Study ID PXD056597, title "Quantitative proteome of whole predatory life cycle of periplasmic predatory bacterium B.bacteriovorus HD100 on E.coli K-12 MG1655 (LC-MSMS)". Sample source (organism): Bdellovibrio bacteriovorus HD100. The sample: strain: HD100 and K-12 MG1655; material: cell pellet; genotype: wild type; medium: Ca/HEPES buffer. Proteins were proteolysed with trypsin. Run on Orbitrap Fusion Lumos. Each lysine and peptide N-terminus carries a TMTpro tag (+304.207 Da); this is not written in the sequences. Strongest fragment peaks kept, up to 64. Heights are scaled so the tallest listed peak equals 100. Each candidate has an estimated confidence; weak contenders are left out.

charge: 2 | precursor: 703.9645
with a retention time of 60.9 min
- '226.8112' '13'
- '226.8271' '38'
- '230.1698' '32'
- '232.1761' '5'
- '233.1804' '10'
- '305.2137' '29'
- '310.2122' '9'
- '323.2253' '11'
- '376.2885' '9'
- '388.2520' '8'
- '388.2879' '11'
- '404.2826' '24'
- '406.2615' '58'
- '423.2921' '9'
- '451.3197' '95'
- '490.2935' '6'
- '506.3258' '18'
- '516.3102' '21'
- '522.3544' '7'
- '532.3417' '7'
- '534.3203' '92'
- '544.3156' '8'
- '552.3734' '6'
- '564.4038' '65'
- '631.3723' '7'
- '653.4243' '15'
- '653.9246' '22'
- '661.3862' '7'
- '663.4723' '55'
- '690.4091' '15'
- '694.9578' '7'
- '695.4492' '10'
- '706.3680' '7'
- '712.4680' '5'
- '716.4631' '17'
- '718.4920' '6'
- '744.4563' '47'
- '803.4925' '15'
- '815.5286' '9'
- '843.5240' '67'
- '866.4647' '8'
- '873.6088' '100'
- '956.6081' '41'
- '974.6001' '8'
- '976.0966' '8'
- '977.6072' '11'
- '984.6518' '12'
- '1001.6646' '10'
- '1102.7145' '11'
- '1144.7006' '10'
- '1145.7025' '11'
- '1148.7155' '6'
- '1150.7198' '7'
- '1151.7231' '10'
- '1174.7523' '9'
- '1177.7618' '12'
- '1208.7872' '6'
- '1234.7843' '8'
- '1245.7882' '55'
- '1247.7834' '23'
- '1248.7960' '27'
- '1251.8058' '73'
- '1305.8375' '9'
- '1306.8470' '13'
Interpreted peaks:
451.32: y1 +K
564.40: y2 +I
663.47: y3 +V
873.61: y5 +PI
1001.66: y6 +Q
406.26: b1 +T
534.32: b2 +Q
631.37: b3 +P
744.46: b4 +I
843.52: b5 +V
956.61: b6 +I
516.31: b2-18
506.33: a2
716.46: a4
815.53: a5
694.96: precursor-18^2+
695.45: precursor-17^2+
310.21: internal-PIV
305.21: intact tag
Proposed peptide: TQPIVIK
Probability correct: 0.99
Other contenders: n/a
Modified residues: only the fixed ones | Explained intensity: 54% | Bond coverage: 6 of 6 | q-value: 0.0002 | From protein: Protein BatD (batD, Q6MJI6) | Taxon: Bdellovibrio bacteriovorus | Precursor neutral mass: 1405.914 Da
Likely co-fragmented peptide: VQGTLPPDKLK [z=3] - b2 532.34, b4 690.41, b5 803.49, y5 1208.79, y6 1305.84